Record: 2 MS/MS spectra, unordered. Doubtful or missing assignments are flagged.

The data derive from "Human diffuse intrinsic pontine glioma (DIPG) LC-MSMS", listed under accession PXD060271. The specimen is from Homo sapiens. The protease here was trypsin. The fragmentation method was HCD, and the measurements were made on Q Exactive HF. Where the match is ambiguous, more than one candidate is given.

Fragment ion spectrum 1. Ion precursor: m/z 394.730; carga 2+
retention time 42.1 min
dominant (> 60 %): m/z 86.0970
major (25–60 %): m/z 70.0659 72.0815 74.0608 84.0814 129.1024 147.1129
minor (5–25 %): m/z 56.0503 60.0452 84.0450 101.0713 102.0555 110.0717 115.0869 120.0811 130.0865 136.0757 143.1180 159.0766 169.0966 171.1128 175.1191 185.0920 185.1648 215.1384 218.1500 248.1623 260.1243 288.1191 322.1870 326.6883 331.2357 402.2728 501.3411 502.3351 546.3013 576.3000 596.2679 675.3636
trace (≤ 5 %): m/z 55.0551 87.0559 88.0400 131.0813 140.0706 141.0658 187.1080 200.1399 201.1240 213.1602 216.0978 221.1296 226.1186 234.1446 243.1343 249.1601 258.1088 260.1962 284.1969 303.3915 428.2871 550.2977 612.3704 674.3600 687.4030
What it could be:
- [Carbamidomethyl]-TEVALAK	0.75
- TE[Carbamidomethyl]VALAK	0.10
The fragments leave the site open.
Annotated peaks (top candidate): 147.11 (y1), 218.15 (y2), 331.24 (y3), 402.27 (y4), 501.34 (y5), 159.08 (b1), 288.12 (b2), 129.10 (y1-18), 130.09 (y1-17), 200.14 (y2-18), 201.12 (y2-17), 612.37 (y6-18), 131.08 (a1), 260.12 (a2), 284.20 (int. VAL), 72.08 (V immonium), 74.06 (T immonium), 84.05 (E-18 immonium), 84.08 (K-17 immonium), 86.10 (L/I immonium), 102.06 (E immonium)

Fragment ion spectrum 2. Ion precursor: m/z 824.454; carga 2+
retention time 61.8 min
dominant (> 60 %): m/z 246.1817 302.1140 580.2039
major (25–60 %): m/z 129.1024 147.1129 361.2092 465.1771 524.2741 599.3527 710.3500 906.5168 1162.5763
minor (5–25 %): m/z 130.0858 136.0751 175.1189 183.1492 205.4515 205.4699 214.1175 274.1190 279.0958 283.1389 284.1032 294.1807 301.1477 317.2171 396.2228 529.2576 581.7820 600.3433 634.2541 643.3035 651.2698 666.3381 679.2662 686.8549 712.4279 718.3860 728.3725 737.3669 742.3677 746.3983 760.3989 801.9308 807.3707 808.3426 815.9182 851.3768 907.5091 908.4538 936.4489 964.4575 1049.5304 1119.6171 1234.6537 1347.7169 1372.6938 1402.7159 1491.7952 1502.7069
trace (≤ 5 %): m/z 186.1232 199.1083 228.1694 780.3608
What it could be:
- [Carbamidomethyl]-VGSLDNVGHLPAGGAVK	0.90
Annotated peaks: 147.11 (y1), 246.18 (y2), 317.22 (y3), 599.35 (y7), 712.43 (y8), 906.52 (y10), 1119.62 (y12), 1234.65 (y13), 1347.72 (y14), 1491.80 (y16), 746.40 (y16^2), 214.12 (b2), 301.15 (b3), 529.26 (b5), 643.30 (b6), 742.37 (b7), 936.45 (b9), 1049.53 (b10), 666.34 (b14^2), 1402.72 (b15), 130.09 (y1-17), 228.17 (y2-18), 283.14 (b3-18), 396.22 (b4-18), 129.10 (a1), 186.12 (a2), 908.45 (a9), 815.92 (p-17^2)